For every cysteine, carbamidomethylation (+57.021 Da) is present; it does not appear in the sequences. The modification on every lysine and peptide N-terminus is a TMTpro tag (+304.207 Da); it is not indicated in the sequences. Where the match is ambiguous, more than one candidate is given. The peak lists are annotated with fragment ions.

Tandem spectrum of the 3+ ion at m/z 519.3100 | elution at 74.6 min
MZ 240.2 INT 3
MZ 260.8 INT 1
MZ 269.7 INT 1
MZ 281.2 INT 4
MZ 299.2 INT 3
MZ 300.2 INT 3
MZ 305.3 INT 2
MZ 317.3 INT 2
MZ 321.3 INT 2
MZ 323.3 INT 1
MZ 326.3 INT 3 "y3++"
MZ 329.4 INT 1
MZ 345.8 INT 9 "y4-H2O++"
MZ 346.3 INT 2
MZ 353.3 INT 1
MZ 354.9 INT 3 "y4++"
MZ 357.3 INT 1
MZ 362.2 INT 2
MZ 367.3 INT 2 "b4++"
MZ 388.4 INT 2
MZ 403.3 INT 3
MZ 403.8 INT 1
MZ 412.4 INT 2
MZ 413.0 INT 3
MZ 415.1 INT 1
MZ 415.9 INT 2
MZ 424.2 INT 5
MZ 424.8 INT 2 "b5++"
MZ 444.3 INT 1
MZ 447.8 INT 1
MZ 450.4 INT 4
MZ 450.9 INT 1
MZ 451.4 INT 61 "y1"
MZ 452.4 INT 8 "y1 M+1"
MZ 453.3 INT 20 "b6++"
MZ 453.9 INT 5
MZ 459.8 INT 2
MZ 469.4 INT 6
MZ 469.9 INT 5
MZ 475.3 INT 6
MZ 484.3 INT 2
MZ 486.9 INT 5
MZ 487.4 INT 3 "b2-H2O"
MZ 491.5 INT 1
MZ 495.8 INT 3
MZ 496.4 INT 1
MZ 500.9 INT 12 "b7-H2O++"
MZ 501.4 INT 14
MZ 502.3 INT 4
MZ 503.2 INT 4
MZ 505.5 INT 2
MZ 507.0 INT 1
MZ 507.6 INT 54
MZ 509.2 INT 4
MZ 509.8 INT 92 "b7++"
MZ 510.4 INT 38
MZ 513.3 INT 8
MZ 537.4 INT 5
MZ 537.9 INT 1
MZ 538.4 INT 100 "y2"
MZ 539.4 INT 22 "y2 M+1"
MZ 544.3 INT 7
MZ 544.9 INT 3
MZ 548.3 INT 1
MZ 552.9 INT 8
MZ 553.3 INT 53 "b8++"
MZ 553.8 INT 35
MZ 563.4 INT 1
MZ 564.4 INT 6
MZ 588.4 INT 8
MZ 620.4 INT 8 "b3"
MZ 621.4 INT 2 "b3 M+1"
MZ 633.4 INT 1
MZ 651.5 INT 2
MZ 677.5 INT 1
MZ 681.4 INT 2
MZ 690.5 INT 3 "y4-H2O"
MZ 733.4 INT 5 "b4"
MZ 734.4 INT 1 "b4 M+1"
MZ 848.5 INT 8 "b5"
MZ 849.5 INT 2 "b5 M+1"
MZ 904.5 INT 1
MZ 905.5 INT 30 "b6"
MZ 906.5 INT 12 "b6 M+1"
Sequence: SLDLDGLSK, 99%
Modifications: only the fixed ones
Theoretical neutral mass: 1554.9114 Da
Error: -2.1 ppm
Intensity explained: 60%
Bonds covered: 6 of 8
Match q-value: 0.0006
Protein match: ORC ubiquitin ligase 1 (OBI1, Q5W0B1)
Protein positions: 561-569
Precursor neutral mass: 1554.908 Da

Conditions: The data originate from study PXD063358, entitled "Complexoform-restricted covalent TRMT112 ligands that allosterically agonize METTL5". The sample was taken from Homo sapiens. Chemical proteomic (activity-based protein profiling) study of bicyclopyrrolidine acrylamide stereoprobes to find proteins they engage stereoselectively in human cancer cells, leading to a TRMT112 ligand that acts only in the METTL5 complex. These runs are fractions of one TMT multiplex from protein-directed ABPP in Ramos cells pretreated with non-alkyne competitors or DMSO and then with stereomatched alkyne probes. Experimental condition: strain: Ramos; material: cells; extract: streptavidin enrichment of probe-labelled proteins (protein-directed ABPP); method: TMT multiplex, MS3, Orbitrap; multiplexed conditions: DMSO or competitors FWG-1A, FWG-1B, FWG-2A, FWG-2B (50 µM, 3 h) followed by alkyne probes FWG-3A, FWG-3B, FWG-4A, FWG-4B (10 µM, 1 h); fraction: 07. Protein digestion was performed with trypsin. Fragmented using CID. Low-resolution MS/MS; allow 0.5 m/z on fragment masses.